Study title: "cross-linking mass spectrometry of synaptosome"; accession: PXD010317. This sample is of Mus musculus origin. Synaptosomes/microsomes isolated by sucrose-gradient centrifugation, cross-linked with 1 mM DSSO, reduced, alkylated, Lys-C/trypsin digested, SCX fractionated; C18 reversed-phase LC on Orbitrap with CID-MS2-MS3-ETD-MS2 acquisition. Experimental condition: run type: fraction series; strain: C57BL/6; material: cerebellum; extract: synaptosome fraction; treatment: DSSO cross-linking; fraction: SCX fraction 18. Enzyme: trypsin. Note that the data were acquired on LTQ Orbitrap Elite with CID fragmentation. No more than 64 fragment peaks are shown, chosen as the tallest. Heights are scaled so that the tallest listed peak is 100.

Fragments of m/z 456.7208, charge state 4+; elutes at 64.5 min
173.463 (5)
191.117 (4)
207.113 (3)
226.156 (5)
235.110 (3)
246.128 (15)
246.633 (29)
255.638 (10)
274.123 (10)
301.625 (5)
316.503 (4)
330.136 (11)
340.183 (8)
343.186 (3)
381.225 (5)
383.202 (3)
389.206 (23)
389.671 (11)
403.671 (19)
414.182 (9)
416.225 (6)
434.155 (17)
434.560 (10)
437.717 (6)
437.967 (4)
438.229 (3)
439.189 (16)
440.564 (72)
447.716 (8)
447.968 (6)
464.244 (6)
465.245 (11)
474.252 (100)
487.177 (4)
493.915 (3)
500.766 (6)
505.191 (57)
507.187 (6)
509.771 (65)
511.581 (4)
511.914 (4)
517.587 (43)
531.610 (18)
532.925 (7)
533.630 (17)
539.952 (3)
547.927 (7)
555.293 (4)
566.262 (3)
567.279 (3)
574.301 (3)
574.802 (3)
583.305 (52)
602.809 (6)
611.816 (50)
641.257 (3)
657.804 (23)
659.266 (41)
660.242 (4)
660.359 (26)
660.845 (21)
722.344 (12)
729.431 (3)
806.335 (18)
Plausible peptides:
1. C[Carbamidomethyl]IC[Carbamidomethyl]APGFAPKPDEPHK (prob. 99%)
Mods: carbamidomethylation on C1 and carbamidomethylation on C3
Formula: C80H122N22O23S2
Calculated mass: 1822.8495 Da
Mass error: +2.5 ppm
Share of listed intensity explained: 73%
Backbone bonds with an ion: 10 of 15
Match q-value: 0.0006
Residues whose order the peaks leave open: C1-I2, P9-K10, P11-D12, P14-K16
Fragment annotation: 474.252 is y(8)^2, 440.564 is y(12)^3, 509.771 is y(9)^2, 505.191 is b(4), 583.305 is y(10)^2, 611.816 is y(11)^2, 517.587 is y(14)^3, 659.266 is b(6), 246.633 is y(4)-18^2, 657.804 is b(12)^2, 389.206 is y(10)^3, 806.335 is b(7), 434.155 is b(3), 246.128 is a(2), 722.344 is y(6), 465.245 is y(8)-18^2, 255.638 is y(4)^2, 274.123 is b(2), 340.183 is y(9)^3, 464.244 is y(13)^3, 500.766 is y(9)-18^2, 602.809 is y(11)-18^2, 381.225 is y(3), 226.156 is int(PK), 191.117 is y(3)^2, 487.177 is b(4)-18, 316.503 is y(8)^3, 574.802 is y(10)-18^2 13C, 574.301 is y(10)-18^2, 567.279 is int(PKPDE), 641.257 is b(6)-18